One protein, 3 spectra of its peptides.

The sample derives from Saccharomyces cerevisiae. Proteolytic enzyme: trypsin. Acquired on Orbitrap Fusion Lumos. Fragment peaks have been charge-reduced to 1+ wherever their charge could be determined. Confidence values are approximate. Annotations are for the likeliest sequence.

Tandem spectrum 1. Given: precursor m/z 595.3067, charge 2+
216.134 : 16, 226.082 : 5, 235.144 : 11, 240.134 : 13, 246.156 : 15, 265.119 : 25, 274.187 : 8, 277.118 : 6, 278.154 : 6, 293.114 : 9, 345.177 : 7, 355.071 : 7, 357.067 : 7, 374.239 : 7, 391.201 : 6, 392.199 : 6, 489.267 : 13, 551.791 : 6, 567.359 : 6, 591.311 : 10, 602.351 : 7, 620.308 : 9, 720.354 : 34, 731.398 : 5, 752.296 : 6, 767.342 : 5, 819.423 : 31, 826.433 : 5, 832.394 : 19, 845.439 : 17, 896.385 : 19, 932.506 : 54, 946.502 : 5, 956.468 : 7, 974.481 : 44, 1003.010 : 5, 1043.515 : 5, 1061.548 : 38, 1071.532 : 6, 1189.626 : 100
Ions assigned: {"y3+ +NLK": 374.239, "y4+ +D": 489.267, "y5+ +L": 602.351, "y6+ +E": 731.398, "y7+ +N": 845.439, "y8+ +E": 974.481, "y9++ +K": 551.791, "b2+ +SK": 216.134, "b3+ +E": 345.177, "y8-H2O+": 956.468}
Suggested sequence: SKENELDNLK (very strong, 99%)

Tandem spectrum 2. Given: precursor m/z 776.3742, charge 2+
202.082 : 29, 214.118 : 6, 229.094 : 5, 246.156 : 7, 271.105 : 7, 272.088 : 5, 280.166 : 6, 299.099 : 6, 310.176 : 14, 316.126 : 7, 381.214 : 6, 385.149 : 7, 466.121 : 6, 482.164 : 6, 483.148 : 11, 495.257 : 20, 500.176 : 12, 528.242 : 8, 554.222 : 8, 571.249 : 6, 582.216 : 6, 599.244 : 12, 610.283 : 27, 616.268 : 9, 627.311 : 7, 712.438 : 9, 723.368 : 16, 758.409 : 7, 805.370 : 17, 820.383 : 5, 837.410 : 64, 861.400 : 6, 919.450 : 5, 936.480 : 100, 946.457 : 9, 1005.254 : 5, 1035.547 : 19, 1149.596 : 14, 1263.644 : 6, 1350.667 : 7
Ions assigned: {"y2+ +YK": 310.176, "y3+ +A": 381.214, "y4+ +N": 495.257, "y5+ +D": 610.283, "y6+ +I": 723.368, "y7+ +N": 837.410, "y8+ +V": 936.480, "y9+ +V": 1035.547, "y10+ +N": 1149.596, "y11+ +N": 1263.644, "y12+ +S": 1350.667, "b2+ +SN": 202.082, "b6+": 616.268, "y7-NH3+": 820.383, "y8-NH3+": 919.450, "b3-H2O+": 271.105, "b3-NH3+": 272.088, "b4-H2O+": 385.149, "b5-NH3+": 500.176, "b6-NH3+": 599.244, "int. NV": 214.118, "int. NN": 229.094, "int. NSN": 316.126}
Suggested sequence: SNSNNVVNIDNAYK (very strong, 99%)

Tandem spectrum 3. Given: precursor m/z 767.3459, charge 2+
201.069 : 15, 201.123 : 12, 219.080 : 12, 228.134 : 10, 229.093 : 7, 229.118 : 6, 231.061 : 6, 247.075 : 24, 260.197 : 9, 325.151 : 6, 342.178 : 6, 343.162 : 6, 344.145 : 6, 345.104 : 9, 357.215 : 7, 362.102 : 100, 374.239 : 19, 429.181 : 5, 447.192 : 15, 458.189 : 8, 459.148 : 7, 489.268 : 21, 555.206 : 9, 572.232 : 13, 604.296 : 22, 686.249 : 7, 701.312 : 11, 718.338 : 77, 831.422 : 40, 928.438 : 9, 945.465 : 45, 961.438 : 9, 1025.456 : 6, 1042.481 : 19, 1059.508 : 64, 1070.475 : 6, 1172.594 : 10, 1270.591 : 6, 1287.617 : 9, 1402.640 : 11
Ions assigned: {"y2+ +LK": 260.197, "y3+ +N": 374.239, "y4+ +D": 489.268, "y5+ +D": 604.296, "y6+ +N": 718.338, "y7+ +L": 831.422, "y8+ +N": 945.465, "y9+ +N": 1059.508, "y10+ +L": 1172.594, "y11+ +D": 1287.617, "y12+ +D": 1402.640, "b2+ +MD": 247.075, "b3+ +D": 362.102, "y3-NH3+": 357.215, "y6-NH3+": 701.312, "y8-NH3+": 928.438, "y9-NH3+": 1042.481, "y11-NH3+": 1270.591, "b6-NH3+": 686.249, "a2+": 219.080, "int. DL-CO": 201.123, "int. LN": 228.134, "int. NN": 229.093, "int. DL": 229.118, "int. DD": 231.061, "int. LNN": 342.178, "int. DLN": 343.162, "int. DDL": 344.145, "int. NDD": 345.104, "int. DDLN": 458.189, "int. NDDN": 459.148}
Suggested sequence: MDDLNNLNDDNLK (very strong, 99%)

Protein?
Kinetochore protein SLK19 (SLK19, Q08581).

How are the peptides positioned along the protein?
SNSNNVVNIDNAYK (242-255), SKENELDNLK (480-489), MDDLNNLNDDNLK (525-537).

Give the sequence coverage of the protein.
Sequence coverage: 37/821 residues, 5%.